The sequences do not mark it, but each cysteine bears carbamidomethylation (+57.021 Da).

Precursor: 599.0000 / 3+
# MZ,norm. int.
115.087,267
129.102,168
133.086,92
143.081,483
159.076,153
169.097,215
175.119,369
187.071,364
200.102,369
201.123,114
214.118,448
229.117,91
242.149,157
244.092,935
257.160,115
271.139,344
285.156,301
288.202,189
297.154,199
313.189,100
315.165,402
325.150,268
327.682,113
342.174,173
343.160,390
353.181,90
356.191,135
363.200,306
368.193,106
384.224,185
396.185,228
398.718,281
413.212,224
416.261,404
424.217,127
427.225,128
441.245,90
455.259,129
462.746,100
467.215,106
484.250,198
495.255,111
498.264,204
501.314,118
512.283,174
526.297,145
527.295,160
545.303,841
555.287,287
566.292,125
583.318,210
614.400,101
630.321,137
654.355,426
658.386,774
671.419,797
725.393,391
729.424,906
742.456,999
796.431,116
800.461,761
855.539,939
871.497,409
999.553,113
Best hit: AAAAQAAVAAQAAALEQLR (near certain, 99%)
Modifications: none | Theoretical neutral mass: 1793.9748 Da | Precursor mass error: +1.9 ppm | Bonds covered: 17 of 18 | Protein: AT-rich interactive domain-containing protein 3A (ARID3A, Q99856) | Precursor neutral mass: 1793.978 Da | Order taken from the database: none
Annotation: 729.424 y6 | 545.303 y4 | 658.386 y5 | 800.461 y7 | 143.081 b2 | 214.118 b3 | 654.355 b8 | 871.497 y8 | 416.261 y3 | 725.393 b9 | 175.119 y1 | 200.102 AQ internal | 271.139 AAQ internal | 285.156 b4 | 555.287 b7 | 115.087 a2 | 396.185 b5-17 | 413.212 b5 | 484.250 b6 | 288.202 y2 | 342.174 AAAQ internal | 527.295 y4-18 | 242.149 QL internal | 796.431 b10 | 257.160 a4 | 999.553 y9 | 313.189 AAVA internal

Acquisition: Derived from Homo sapiens. Method used for fragmentation: HCD.